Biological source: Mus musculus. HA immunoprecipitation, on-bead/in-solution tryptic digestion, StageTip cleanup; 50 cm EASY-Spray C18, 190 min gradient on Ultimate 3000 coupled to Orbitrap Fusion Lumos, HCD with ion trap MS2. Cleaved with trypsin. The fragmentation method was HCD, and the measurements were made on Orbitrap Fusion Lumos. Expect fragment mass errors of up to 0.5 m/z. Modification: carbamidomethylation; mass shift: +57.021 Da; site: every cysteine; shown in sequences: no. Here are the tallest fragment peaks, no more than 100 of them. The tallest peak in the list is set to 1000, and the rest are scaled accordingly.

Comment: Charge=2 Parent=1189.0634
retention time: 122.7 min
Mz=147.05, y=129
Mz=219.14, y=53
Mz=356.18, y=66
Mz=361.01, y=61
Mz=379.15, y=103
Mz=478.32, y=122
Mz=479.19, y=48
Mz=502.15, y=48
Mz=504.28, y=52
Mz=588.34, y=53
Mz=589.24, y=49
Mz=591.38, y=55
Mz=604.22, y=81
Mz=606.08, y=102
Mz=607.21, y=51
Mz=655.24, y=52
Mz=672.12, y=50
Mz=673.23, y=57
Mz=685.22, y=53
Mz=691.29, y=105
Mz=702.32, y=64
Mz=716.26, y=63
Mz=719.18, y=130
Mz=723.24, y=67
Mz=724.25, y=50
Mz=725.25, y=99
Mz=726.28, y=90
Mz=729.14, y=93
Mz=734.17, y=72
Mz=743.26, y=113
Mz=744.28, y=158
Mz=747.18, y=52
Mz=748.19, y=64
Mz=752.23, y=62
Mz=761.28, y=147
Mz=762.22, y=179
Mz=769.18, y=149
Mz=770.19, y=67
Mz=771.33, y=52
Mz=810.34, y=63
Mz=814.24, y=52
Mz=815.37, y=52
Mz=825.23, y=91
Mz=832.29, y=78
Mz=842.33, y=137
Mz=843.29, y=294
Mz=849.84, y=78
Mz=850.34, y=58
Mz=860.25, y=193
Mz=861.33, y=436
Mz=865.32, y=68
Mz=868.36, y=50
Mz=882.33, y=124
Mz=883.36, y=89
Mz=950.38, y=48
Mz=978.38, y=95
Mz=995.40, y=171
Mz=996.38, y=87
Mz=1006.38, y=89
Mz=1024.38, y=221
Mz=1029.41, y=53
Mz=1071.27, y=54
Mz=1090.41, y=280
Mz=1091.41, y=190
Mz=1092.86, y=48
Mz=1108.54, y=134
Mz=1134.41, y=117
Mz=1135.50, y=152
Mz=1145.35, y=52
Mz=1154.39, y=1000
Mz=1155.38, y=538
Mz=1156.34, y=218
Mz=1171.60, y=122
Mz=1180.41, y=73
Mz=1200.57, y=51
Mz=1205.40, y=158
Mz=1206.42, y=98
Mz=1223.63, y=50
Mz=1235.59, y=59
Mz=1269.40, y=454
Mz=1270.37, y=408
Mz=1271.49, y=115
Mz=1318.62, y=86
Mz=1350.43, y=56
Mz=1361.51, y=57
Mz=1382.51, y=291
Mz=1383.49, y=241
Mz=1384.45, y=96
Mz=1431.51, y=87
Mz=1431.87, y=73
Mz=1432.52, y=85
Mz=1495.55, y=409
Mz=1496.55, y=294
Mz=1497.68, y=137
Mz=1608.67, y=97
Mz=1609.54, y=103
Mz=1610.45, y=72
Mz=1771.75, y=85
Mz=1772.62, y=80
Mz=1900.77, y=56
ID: YSQVQYILLDPSCSGSGM[+15.9949]LSR
Assignment confidence: 0.99
Molecular formula: C101H161N27O35S2
Calculated mass: 2376.1090 Da
Mass error: +1.4 ppm
Explained intensity: 49%
Bonds covered: 10 of 20
Observed mass: 2376.112 Da
Order not fixed by the main ion series: Y1-Q3, P11-C13, G15-R21
Assignments: 723.24: y7 | 810.34: y8 +S | 1154.39: y11 +PSC | 1269.40: y12 +D | 1382.51: y13 +L | 1495.55: y14 +L | 748.19: y14++ | 1608.67: y15 +I | 1771.75: y16 +Y | 950.38: y17++ +Q | 379.15: b3 +YSQ | 478.32: b4 +V | 606.08: b5 +Q | 769.18: b6 +Y | 882.33: b7 +I | 995.40: b8 +L | 1108.54: b9 +L | 1223.63: b10 +D | 504.28: y4-H2O | 361.01: b3-H2O | 752.23: b6-NH3 | 865.32: b7-NH3 | 978.38: b8-NH3 | 1090.41: b9-H2O | 479.19: b4 isotope | 607.21: b5 isotope | 770.19: b6 isotope | 883.36: b7 isotope | 996.38: b8 isotope | 1155.38: y11 isotope | 1270.37: y12 isotope | 1383.49: y13 isotope | 1496.55: y14 isotope | 1609.54: y15 isotope | 1772.62: y16 isotope